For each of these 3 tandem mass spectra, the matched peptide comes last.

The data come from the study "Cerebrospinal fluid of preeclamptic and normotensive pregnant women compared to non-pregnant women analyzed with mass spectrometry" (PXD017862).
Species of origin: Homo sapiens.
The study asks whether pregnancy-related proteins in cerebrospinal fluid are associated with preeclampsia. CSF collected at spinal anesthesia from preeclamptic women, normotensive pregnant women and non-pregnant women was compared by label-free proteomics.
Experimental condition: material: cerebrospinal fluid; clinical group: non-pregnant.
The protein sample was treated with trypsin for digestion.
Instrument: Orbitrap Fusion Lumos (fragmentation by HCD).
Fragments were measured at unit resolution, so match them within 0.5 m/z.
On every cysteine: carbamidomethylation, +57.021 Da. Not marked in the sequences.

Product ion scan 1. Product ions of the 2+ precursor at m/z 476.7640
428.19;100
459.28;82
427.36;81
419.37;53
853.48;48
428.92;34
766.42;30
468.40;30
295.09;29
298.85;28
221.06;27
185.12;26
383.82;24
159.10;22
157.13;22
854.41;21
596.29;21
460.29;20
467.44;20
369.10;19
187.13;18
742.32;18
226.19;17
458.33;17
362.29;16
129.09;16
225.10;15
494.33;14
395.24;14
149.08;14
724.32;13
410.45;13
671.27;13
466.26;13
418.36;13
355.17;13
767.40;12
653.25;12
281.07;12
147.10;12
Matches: {"VSGLHPNTK": "firm"}
Molecular formula: C41H69N13O13
Theoretical neutral mass: 951.5138 Da
Explained intensity: 50%
Protein: Contactin-2 (CNTN2, Q02246)
Peak labels:
428.19;100 [unknown]
459.28;82 [y4]
427.36;81 [y8++]
419.37;53 [unknown]
853.48;48 [y8]
428.92;34 [unknown]
766.42;30 [y7]
468.40;30 [unknown]
295.09;29 [unknown]
298.85;28 [y5++]
221.06;27 [unknown]
185.12;26 [unknown]
383.82;24 [y7++]
159.10;22 [a2]
157.13;22 [unknown]
854.41;21 [y8 isotope]
596.29;21 [y5]
460.29;20 [y4 isotope]
467.44;20 [unknown]
369.10;19 [unknown]
187.13;18 [b2]
742.32;18 [unknown]
226.19;17 [b3-H2O]
458.33;17 [unknown]
362.29;16 [y3]
129.09;16 [y1-H2O]
225.10;15 [unknown]
494.33;14 [b5]
395.24;14 [unknown]
149.08;14 [unknown]
724.32;13 [unknown]
410.45;13 [unknown]
671.27;13 [unknown]
466.26;13 [a5]
418.36;13 [unknown]
355.17;13 [y6++]
767.40;12 [y7 isotope]
653.25;12 [unknown]
281.07;12 [unknown]
147.10;12 [y1]

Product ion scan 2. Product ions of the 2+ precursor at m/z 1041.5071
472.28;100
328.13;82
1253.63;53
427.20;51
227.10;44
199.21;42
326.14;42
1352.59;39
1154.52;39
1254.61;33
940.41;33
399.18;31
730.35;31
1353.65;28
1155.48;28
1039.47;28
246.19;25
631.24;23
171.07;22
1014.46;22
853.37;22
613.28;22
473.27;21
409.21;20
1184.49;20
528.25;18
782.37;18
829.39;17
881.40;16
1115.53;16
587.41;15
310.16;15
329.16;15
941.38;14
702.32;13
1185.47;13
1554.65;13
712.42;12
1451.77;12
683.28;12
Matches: {"MPPTCSPGLRRQDWAPGR": "good"}
Molecular formula: C88H140N30O25S2
Theoretical neutral mass: 2081.0047 Da
Explained intensity: 22%
Protein: Isoform 3 of AP-4 complex accessory subunit RUSC1 (RUSC1, Q9BVN2-3)
Peak labels:
472.28;100 [unknown]
328.13;82 [unknown]
1253.63;53 [b11]
427.20;51 [b4]
227.10;44 [unknown]
199.21;42 [unknown]
326.14;42 [b3]
1352.59;39 [unknown]
1154.52;39 [unknown]
1254.61;33 [unknown]
940.41;33 [unknown]
399.18;31 [a4]
730.35;31 [unknown]
1353.65;28 [unknown]
1155.48;28 [unknown]
1039.47;28 [unknown]
246.19;25 [unknown]
631.24;23 [unknown]
171.07;22 [unknown]
1014.46;22 [unknown]
853.37;22 [unknown]
613.28;22 [unknown]
473.27;21 [unknown]
409.21;20 [b4-H2O]
1184.49;20 [unknown]
528.25;18 [unknown]
782.37;18 [unknown]
829.39;17 [y7]
881.40;16 [unknown]
1115.53;16 [unknown]
587.41;15 [b5]
310.16;15 [unknown]
329.16;15 [unknown]
941.38;14 [unknown]
702.32;13 [unknown]
1185.47;13 [unknown]
1554.65;13 [unknown]
712.42;12 [unknown]
1451.77;12 [unknown]
683.28;12 [y6-H2O]

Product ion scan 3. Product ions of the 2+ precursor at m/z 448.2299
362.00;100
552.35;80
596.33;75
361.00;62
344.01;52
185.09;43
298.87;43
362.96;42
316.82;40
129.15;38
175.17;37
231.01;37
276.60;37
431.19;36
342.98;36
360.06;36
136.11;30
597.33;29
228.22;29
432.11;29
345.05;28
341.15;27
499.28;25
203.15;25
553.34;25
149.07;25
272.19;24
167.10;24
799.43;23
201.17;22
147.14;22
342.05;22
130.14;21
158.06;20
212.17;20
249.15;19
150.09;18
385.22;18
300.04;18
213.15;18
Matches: {"DDLIYTR": "good"}
Molecular formula: C39H62N10O14
Theoretical neutral mass: 894.4447 Da
Explained intensity: 23%
Protein: Mitogen-activated protein kinase kinase kinase 6 (MAP3K6, O95382)
Peak labels:
362.00;100 [unknown]
552.35;80 [y4]
596.33;75 [unknown]
361.00;62 [unknown]
344.01;52 [b3]
185.09;43 [unknown]
298.87;43 [unknown]
362.96;42 [unknown]
316.82;40 [unknown]
129.15;38 [unknown]
175.17;37 [y1]
231.01;37 [b2]
276.60;37 [unknown]
431.19;36 [unknown]
342.98;36 [unknown]
360.06;36 [unknown]
136.11;30 [imm Y]
597.33;29 [unknown]
228.22;29 [unknown]
432.11;29 [unknown]
345.05;28 [unknown]
341.15;27 [unknown]
499.28;25 [unknown]
203.15;25 [a2]
553.34;25 [y4 isotope]
149.07;25 [unknown]
272.19;24 [unknown]
167.10;24 [unknown]
799.43;23 [unknown]
201.17;22 [unknown]
147.14;22 [unknown]
342.05;22 [unknown]
130.14;21 [unknown]
158.06;20 [y1-NH3]
212.17;20 [unknown]
249.15;19 [unknown]
150.09;18 [unknown]
385.22;18 [unknown]
300.04;18 [unknown]
213.15;18 [unknown]